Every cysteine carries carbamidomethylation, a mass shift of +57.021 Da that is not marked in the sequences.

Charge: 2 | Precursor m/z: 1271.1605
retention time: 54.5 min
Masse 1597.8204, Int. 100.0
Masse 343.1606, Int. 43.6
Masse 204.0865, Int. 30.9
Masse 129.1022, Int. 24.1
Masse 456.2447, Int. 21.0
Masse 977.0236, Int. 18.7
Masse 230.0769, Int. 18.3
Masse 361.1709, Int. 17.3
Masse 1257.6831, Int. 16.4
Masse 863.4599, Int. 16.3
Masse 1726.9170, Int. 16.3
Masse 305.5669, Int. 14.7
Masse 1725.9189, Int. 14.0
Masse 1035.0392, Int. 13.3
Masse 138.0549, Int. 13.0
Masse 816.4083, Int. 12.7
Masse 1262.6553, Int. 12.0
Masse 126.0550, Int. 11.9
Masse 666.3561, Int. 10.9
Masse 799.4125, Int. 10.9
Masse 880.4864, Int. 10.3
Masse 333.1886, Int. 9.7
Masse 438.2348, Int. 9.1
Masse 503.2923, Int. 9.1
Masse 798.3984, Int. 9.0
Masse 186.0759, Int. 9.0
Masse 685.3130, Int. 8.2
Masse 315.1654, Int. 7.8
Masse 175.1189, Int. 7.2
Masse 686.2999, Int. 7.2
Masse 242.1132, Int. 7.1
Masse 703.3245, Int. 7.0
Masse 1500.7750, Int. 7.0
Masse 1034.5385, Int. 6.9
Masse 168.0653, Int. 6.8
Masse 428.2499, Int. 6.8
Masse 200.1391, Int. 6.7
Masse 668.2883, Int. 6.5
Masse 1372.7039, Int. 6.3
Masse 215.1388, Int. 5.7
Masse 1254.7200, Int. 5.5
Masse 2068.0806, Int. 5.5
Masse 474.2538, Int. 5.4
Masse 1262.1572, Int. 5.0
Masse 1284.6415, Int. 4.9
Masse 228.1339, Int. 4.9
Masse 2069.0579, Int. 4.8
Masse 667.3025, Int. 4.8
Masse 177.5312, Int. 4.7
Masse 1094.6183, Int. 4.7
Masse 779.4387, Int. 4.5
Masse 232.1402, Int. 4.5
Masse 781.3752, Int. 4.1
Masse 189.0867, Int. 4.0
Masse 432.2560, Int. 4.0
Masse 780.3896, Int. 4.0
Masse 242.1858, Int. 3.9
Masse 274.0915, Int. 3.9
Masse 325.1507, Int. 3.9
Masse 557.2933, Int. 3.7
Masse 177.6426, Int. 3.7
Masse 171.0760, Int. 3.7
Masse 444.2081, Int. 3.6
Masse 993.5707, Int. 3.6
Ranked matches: {"STATIN[+0.9840]NIKPGADYTITLYAVTGR": "55%", "STATINN[+0.9840]IKPGADYTITLYAVTGR": "40%"}
Protein's organism: Mus musculus | Observed mass: 2540.306 Da
Assignments (first sequence): b2-18 = 171.0760, y1 = 175.1189, b2 = 189.0867, internal-NI-28 = 200.1391, internal-TI = 215.1388, internal-NI = 228.1339, internal-N[+0.9840]N = 230.0769, y2 = 232.1402, b3-18 = 242.1132, internal-IK = 242.1858, y3 = 333.1886, b4-18 = 343.1606, b4 = 361.1709, y4 = 432.2560, internal-TIN[+0.9840]N = 444.2081, b5-18 = 456.2447, b5 = 474.2538, y5 = 503.2923, y6 = 666.3561, b7-18 = 685.3130, b7-17 = 686.2999, b7 = 703.3245, y7 = 779.4387, b8-18 = 798.3984, y15(2+) = 799.4125, b8 = 816.4083, y16(2+) = 863.4599, y8 = 880.4864, y18(2+) = 977.0236, y9 = 993.5707, y19(2+) = 1034.5385, y19(2+) 13C = 1035.0392, y10 = 1094.6183, y11 = 1257.6831, precursor-18(2+) = 1262.1572, precursor-17(2+) = 1262.6553, b13 = 1284.6415, y12 = 1372.7039, y14 = 1500.7750, y15 = 1597.8204, y16 = 1725.9189, y16 13C = 1726.9170, y19 = 2068.0806, y19 13C = 2069.0579

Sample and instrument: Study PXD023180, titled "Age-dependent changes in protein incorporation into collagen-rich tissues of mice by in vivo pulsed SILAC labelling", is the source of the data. The specimen is from Mus musculus. For digestion, trypsin was used. The fragmentation method was HCD.